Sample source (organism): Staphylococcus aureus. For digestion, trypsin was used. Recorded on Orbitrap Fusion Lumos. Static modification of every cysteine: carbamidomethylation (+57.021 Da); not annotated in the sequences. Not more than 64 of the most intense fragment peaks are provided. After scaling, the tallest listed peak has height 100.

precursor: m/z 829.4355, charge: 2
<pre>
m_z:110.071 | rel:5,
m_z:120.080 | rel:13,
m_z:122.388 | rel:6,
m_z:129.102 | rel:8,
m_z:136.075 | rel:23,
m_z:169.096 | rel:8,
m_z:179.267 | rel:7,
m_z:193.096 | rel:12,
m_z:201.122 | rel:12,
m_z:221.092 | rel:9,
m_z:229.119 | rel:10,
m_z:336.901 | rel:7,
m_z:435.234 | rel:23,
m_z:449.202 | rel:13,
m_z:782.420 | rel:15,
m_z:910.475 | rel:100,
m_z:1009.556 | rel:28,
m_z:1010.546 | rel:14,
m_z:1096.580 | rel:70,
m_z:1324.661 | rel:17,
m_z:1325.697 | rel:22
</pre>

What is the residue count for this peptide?
Residue count: 15.

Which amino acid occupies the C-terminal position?
R, arginine.

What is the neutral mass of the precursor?
1656.856 Da, obtained as 2 × (m/z − 1.00728).

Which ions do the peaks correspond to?
m/z 435.234: y3 +PYR
m/z 782.420: y6 +SFI
m/z 910.475: y8 +GA
m/z 1096.580: y10 +SV
m/z 221.092: b2 +GY
m/z 449.202: b4 +ID
m/z 193.096: a2
m/z 201.122: int(LS)
m/z 229.119: int(ID)
m/z 120.080: imm F
m/z 136.075: imm Y

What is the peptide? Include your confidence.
{"GYIDLSVGASFIPYR": "confident"}